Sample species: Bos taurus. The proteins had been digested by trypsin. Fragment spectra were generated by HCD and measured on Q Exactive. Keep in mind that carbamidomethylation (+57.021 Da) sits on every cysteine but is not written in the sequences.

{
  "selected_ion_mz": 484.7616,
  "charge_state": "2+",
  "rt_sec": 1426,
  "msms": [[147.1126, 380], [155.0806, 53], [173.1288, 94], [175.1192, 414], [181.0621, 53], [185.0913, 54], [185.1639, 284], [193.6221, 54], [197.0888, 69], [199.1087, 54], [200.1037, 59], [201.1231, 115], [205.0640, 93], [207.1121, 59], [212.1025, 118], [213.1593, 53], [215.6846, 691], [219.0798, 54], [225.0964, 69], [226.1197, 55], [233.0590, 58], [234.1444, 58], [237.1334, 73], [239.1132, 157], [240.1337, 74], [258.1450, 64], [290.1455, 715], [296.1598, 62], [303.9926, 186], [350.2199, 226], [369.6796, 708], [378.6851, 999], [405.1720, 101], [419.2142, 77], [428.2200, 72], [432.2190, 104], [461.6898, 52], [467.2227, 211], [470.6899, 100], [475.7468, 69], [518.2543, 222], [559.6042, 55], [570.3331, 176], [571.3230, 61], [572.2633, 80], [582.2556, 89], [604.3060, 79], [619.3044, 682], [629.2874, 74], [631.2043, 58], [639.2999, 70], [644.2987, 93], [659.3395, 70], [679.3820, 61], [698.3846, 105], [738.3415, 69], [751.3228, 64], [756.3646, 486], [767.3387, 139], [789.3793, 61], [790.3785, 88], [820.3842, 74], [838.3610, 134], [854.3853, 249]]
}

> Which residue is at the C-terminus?
Arginine, symbol R.

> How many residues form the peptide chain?
Length: 8 residues.

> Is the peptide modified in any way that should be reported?
Modifications to report: none.

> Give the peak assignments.
y(1) (175.1192), y(2) (290.1455), y(3) (405.1720), y(4) (518.2543), y(5) (619.3044), y(6) (756.3646), y(6)^2 (378.6851), y(7)^2 (428.2200), b(2) (213.1593), b(3) (350.2199), b(6) (679.3820), y(6)-18^2 (369.6796), y(7)-18^2 (419.2142), a(2) (185.1639), int VH (237.1334), int HT (239.1132), int HTLD (467.2227)

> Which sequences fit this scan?
LVHTLDDR (prob. 0.99)

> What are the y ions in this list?
y1, y2, y3, y4, y5, y6 and y7.

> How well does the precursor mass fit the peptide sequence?
Taking 484.7616 as the calculated m/z, the error equals 0.0 ppm.